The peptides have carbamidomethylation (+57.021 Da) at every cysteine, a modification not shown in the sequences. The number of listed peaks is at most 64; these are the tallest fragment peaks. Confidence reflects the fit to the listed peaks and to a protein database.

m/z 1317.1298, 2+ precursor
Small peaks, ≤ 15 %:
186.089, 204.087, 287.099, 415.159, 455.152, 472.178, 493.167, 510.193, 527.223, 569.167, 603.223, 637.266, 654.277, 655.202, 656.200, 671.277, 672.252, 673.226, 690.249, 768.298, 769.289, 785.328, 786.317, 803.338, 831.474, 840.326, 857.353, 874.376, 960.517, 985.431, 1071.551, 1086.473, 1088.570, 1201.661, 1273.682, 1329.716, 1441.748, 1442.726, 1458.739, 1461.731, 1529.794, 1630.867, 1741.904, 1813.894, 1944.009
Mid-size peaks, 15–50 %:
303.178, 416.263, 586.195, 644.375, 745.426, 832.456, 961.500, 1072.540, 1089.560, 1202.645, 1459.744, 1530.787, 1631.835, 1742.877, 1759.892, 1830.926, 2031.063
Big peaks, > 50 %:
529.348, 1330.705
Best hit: NANDGMSLAQTAEGALQESTN[Deamidated]ILQR (prob. 99%)
Mods: deamidation on N21
Formula: C106H177N33O43S
Theoretical neutral mass: 2632.2399 Da
Explained intensity: 81%
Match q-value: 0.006
From protein: Flagellin (fliC, Q884Y7)
Protein positions: 67-91
Order not shown by the fragments: N1-A2, N3-D4, Q24-R25
Labelled peaks: b2 at 186.089, int. NDG at 287.099, y2 at 303.178, b4 at 415.159, y3 at 416.263, b5-NH3 at 455.152, b5 at 472.178, y4 at 529.348, b6-NH3 at 586.195, b6 at 603.223, y5 at 644.375, b7-NH3 at 673.226, b7 at 690.249, y6 at 745.426, b8-H2O at 785.328, b8-NH3 at 786.317, b8 at 803.338, y7 at 832.456, b9-NH3 at 857.353, b9 at 874.376, y8 at 961.500, y9-H2O at 1071.551, y9-NH3 at 1072.540, y9 at 1089.560, y10 at 1202.645, y11 at 1273.682, y12 at 1330.705, y13-H2O at 1441.748, y13-NH3 at 1442.726, y13 at 1459.744, y14 at 1530.787, y15 at 1631.835, y16-NH3 at 1742.877, y16 at 1759.892, y17-NH3 at 1813.894, y17 at 1830.926, y18 at 1944.009, y19 at 2031.063

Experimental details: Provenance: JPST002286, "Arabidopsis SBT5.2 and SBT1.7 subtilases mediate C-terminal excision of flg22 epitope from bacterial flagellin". Recorded for this sample: organism: Arabidopsis thaliana; strain: Columbia; material: submerged culture medium; genotype: wild type; medium: B5 liquid medium with 1% sucrose; extract: Lys-C/trypsin digest. Enzyme used for proteolysis: trypsin. The instrument in this experiment was Q Exactive; ions were fragmented by HCD.